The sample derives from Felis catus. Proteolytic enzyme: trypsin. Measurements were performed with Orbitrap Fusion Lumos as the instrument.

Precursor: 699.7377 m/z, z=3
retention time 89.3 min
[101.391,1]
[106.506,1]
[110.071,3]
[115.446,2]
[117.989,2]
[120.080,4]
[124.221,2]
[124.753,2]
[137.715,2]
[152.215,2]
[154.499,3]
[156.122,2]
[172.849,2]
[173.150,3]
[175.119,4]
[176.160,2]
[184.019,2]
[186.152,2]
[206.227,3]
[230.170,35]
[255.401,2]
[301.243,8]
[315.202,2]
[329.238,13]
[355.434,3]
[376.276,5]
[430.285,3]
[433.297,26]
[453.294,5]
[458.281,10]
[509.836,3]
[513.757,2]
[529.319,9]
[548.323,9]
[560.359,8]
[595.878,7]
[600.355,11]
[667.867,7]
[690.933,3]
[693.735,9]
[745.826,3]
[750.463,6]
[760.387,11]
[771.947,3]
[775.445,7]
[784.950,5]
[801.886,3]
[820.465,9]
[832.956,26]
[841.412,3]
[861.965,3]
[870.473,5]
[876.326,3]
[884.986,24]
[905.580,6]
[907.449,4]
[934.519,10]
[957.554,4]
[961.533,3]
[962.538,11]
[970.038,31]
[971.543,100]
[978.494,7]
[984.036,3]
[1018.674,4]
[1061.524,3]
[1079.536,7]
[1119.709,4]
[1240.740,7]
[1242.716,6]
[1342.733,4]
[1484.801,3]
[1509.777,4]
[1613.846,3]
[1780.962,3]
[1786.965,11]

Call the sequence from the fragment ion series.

Precursor (3+) at m/z 699.7377: neutral mass 2096.191 Da.

y ions read from the C-terminal end; the starting point is water plus a proton (19.018):
y1 376.276: +357.258 = K(+229.16)
y2 433.297: +57.021 = G
y3 548.323: +115.026 = D
y4 905.580: +357.257 = K(+229.16)
y5 1018.674: +113.094 = L/I
y6 1119.709: +101.035 = T
Gap between the last y ion and the whole peptide (MH+): 977.49 = an unassigned stretch

Start at 1.007 (a proton) and follow the b series from the N-terminus:
b1 329.238: +328.231 = V with the terminal +229.16
b2 458.281: +129.043 = E
b3 529.319: +71.038 = A
b4 600.355: +71.036 = A
b5 760.387: +160.032 = C(+57.02)
b6 907.449: +147.062 = F
b7 978.494: +71.045 = A
b8 1079.536: +101.042 = T

The peptide in the match is [TMT6plex]-VEAAC[Carbamidomethyl]FATIK[TMT6plex]DGK[TMT6plex], at 2096.191 Da by calculation. The steps do not tell L from I, so the letters chosen there are not shown by the ladders.

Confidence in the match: 0.99
Fragment matches: {"F immonium": 120.080, "tag ion": 230.170, "a1": 301.243, "b1": 329.238, "y1": 376.276, "a2": 430.285, "y2": 433.297, "y4^2": 453.294, "b2": 458.281, "y5^2": 509.836, "b3": 529.319, "y3": 548.323, "y6^2": 560.359, "y7^2": 595.878, "b4": 600.355, "precursor-18^3": 693.735, "b5": 760.387, "b10^2": 775.445, "y10^2": 784.950, "y11^2": 820.465, "b11^2": 832.956, "y12^2": 884.986, "y4": 905.580, "b6": 907.449, "b7": 978.494, "y5": 1018.674, "b8-18": 1061.524, "b8": 1079.536, "y6": 1119.709}